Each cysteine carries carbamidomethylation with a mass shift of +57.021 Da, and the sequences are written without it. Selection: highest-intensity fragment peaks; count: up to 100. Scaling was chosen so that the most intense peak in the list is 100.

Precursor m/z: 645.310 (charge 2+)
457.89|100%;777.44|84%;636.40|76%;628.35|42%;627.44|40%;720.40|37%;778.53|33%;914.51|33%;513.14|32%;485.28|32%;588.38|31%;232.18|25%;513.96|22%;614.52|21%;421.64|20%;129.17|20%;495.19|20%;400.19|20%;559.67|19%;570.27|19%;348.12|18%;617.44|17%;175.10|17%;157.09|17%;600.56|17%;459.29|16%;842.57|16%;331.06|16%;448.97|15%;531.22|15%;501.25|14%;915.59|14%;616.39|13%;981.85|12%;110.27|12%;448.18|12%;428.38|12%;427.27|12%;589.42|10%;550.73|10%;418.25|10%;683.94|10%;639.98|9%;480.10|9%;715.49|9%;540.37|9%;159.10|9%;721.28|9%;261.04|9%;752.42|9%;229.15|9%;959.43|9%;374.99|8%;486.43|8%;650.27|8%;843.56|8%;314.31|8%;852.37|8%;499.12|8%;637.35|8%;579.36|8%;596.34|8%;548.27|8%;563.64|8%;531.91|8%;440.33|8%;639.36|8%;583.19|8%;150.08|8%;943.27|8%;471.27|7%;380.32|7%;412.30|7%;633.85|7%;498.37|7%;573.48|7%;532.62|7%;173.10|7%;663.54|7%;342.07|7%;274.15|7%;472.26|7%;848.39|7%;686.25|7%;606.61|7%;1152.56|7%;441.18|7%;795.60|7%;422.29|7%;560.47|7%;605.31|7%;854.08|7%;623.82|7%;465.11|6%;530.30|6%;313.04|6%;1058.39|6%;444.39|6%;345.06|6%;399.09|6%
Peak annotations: 157.09 [y1-18], 175.10 [y1], 229.15 [b4], 232.18 [y2], 314.31 [b8^2+ or y3-17], 348.12 [a5], 457.89 [y9^2+], 459.29 [y4], 485.28 [a6], 495.19 [b6-18], 513.14 [b6], 570.27 [b7], 588.38 [y5-18 or y12^2+], 627.44 [b8], 636.40 [p-18^2+], 720.40 [y7], 721.28 [y7 iso1], 777.44 [y8], 778.53 [y8 iso1], 914.51 [y9], 915.59 [y9 iso1], 959.43 [b11], 1058.39 [b12]
Possible identities: {"GGGGFHGGGFQVGR": "99%"}
Molecular formula: C56H80N20O16 | Monoisotopic mass: 1288.6061 Da | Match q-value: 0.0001 | Species: Methylorubrum extorquens

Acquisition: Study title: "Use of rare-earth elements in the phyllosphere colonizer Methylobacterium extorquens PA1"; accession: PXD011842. The sample was obtained from Methylorubrum extorquens PA1. Recorded for this sample: strain: PA1; material: bacterial cells; setting: in planta (Arabidopsis thaliana phyllosphere). The peptides come from proteins digested with trypsin. Spectra were recorded on Orbitrap Fusion using HCD fragmentation. Fragment masses are of low resolution, good to about 0.5 m/z.